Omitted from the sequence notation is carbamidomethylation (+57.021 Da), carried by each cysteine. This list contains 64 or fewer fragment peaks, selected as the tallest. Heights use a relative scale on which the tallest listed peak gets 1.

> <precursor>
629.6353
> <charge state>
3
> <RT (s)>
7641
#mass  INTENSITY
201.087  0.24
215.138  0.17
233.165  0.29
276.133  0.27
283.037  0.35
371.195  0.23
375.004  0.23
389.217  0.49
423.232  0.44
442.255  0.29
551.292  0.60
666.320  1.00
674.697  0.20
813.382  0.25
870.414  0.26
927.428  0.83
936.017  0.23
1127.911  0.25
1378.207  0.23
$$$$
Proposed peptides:
  LFQLEEAEGGFDQFTR, 0.90
Modified residues: none; Molecular formula: C85H123N21O28; Theoretical neutral mass: 1885.8846 Da; Share of listed intensity explained: 72%; Order not fixed by the main ion series: L1-Q3, L4-E8, F14-R16
Annotation: 201.087 -> int(EA), 233.165 -> a(2), 276.133 -> int(FQ), 371.195 -> int(QLE), 389.217 -> b(3), 423.232 -> y(3), 551.292 -> y(4), 666.320 -> y(5), 813.382 -> y(6), 870.414 -> y(7), 927.428 -> y(8)

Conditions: Sample from Sparus aurata. Recorded for this sample: material: liver; trial: net handling; time: 45 days. Protein cleavage by trypsin. Acquired on Q Exactive.